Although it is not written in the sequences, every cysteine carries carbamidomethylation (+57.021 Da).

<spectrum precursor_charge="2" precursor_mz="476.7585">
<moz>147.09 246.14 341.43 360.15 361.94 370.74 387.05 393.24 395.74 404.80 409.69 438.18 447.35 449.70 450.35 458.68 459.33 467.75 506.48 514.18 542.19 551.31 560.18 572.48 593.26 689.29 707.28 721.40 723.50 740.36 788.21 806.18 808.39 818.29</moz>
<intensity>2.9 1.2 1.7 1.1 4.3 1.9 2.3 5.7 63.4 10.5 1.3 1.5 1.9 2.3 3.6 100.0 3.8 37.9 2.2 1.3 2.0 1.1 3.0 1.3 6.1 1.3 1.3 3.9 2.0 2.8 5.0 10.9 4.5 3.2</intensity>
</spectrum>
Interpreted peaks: 147.09 y1 +K; 246.14 y2 +V; 393.24 y3 +F; 506.48 y4 +I; 593.26 y5 +S; 721.40 y6 +Q; 808.39 y7 +S; 404.80 y7 2+; 360.15 b4; 560.18 b6 +SI; 707.28 b7 +F; 806.18 b8 +V; 395.74 y7-H2O 2+; 542.19 b6-H2O; 788.21 b8-H2O; 467.75 precursor-H2O 2+
Call: GSSQSIFVK
Estimated confidence: 99%
PTMs: none
Theoretical neutral mass: 951.5025 Da
Precursor error: -0.1 ppm
Explained intensity: 54%
Bonds covered: 7 of 8
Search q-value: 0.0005
Organism: Oryza sativa
Precursor neutral mass: 951.502 Da
Residues the ladder does not order: G1-S2

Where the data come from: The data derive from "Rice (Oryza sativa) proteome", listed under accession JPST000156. This sample is of Oryza sativa origin. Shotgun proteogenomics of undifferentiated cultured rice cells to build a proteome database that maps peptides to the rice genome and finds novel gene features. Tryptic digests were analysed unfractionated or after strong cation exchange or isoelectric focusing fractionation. Sample details: material: undifferentiated cultured cells; extract: tryptic digest; fraction: SCX fraction 1. Digestion was done with trypsin. The instrument was LTQ Orbitrap. Expect fragment mass errors of up to 0.5 m/z.